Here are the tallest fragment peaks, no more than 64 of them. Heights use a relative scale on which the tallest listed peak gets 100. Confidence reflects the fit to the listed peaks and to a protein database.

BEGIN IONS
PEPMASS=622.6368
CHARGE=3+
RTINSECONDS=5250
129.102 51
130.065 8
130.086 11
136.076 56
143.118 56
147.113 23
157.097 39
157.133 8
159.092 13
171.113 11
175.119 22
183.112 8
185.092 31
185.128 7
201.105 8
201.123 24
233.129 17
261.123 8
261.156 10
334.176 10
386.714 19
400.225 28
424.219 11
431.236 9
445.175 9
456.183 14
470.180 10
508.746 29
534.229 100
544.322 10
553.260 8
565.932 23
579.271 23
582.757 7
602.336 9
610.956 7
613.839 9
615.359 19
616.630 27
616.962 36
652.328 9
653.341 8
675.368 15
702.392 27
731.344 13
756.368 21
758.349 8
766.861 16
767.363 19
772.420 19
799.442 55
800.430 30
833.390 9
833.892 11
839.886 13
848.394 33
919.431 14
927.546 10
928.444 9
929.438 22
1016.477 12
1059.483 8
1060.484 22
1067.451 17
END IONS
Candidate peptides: {"GIYAYGFEKPSAIQQR with a potassium ion in place of a proton (+37.956 Da) (unlocalised)": "very likely, 90%"}
Assigned peaks: 175.119 y1 | 431.236 y3 | 544.322 y4 | 615.359 y5 | 702.392 y6 | 799.442 y7 | 400.225 y7++ | 927.546 y8 | 731.344 y12++ | 766.861 y13++ | 848.394 y14++ | 565.932 y14+++ | 171.113 b2 | 334.176 b3 | 1067.451 b9 | 534.229 b9++ | 582.757 b10++ | 758.349 y13-NH3++ | 839.886 y14-NH3++ | 143.118 a2 | 616.630 parent-H2O+++ | 616.962 parent-NH3+++ | 157.097 internal PS-CO | 157.133 internal AI-CO | 185.092 internal PS | 185.128 internal AI | 136.076 Y immonium | 767.363 y13++ isotope

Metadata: Organisms in this study: Homo sapiens and Mus musculus. Proteins were cut into peptides with trypsin. MS/MS acquired on Q Exactive.